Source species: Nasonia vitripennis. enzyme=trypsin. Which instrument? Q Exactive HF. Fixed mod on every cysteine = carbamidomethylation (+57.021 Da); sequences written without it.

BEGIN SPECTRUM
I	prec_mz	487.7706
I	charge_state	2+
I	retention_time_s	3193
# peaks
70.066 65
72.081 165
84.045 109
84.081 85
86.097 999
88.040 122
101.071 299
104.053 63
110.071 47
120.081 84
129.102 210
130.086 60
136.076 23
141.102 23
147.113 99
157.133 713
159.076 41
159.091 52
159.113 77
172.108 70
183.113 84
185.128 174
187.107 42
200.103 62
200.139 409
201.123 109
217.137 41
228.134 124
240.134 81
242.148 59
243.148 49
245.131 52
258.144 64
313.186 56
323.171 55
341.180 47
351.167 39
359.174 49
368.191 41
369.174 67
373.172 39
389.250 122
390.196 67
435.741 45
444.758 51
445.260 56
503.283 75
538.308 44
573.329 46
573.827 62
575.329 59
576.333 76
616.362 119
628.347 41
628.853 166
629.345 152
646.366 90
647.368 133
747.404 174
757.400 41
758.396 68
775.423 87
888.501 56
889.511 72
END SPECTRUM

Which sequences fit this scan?
NLMLLNEK, probability 99%

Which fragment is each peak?
  84.045 imm. E-H2O
  84.081 imm. K-NH3
  86.097 imm. L/I
  104.053 imm. M
  129.102 y1-H2O
  130.086 y1-NH3
  147.113 y1
  200.139 a2
  228.134 b2
  258.144 y2-H2O
  359.174 b3
  373.172 y3-NH3
  390.196 y3
  503.283 y4
  616.362 y5
  747.404 y6
Probable second peptide in the scan: ALQASVLQAWGGKK (3+, m/z 486.28): b2 185.128, b3 313.186, y4 389.250, y5 575.329, y6 646.366